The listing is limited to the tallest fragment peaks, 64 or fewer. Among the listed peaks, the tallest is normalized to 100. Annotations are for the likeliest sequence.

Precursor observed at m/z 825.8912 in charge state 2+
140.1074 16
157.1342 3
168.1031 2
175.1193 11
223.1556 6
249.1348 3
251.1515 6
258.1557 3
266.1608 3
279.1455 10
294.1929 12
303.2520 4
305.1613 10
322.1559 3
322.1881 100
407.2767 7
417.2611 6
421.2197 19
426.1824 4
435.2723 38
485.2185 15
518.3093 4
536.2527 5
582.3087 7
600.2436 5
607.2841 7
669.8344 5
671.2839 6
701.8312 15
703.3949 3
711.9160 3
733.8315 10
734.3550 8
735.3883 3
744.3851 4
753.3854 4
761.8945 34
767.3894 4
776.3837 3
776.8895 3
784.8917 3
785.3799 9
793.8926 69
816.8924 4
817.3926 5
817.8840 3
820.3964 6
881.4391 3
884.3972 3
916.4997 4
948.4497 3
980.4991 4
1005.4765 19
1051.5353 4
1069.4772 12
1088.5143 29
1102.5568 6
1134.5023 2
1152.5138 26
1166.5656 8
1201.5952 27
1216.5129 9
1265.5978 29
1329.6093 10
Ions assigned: none
Putative peptide: unknown

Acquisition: Organism of origin: Homo sapiens. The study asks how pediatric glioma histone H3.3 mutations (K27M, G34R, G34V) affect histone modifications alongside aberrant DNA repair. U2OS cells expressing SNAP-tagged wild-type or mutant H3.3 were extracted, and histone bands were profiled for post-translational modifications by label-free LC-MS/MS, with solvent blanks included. The proteins were cleaved with trypsin. Acquired on Q Exactive HF with HCD.